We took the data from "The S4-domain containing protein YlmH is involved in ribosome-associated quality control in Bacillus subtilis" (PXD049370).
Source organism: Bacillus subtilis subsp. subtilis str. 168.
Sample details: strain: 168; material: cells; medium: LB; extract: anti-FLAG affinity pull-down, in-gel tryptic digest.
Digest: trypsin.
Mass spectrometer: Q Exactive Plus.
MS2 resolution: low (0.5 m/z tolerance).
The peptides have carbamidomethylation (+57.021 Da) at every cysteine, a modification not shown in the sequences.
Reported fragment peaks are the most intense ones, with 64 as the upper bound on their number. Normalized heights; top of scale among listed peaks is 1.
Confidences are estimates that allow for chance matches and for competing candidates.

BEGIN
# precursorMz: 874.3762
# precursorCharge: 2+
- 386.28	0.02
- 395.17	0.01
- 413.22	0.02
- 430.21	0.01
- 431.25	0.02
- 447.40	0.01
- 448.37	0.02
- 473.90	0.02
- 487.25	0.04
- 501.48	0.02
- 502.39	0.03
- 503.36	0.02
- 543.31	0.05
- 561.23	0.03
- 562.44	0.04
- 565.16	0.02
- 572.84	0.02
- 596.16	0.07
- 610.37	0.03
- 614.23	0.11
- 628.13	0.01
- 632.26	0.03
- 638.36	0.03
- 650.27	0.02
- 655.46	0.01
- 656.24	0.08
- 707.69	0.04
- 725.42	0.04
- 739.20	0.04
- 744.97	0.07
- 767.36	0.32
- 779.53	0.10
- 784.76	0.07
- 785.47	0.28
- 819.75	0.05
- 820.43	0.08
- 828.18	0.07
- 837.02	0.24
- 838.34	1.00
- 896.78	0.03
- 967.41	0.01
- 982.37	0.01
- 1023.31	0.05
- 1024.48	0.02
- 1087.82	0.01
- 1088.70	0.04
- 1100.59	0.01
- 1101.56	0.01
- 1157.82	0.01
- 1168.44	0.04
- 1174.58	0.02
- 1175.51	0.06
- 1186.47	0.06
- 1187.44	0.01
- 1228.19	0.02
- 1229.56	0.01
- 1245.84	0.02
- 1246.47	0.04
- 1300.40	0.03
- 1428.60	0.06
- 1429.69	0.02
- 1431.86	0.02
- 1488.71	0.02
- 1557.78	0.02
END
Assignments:
b15(2+) 837.02
b14(2+) 779.53
b13 1428.60
b11 1186.47
y10 1175.51
b10 1023.31
y6 725.42
b11-18 1168.44
y5 562.44
y11 1246.47
b5 502.39
a7 632.26
y4 448.37
b13 13C 1429.69
b10 13C 1024.48
b11 13C 1187.44
Match: LAMDAASSEFYNKEDG
Certainty: high
PTMs: none | Elemental formula: C74H110N18O29S | Monoisotopic mass: 1746.7407 Da | Share of listed intensity explained: 22% | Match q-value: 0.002 | Source protein: Enolase (eno, P37869) | Position in protein: 239-254 | Taxon: Bacillus subtilis | Measured neutral mass: 1746.738 Da | Stretches of unproven order: L1-A5, S7-F10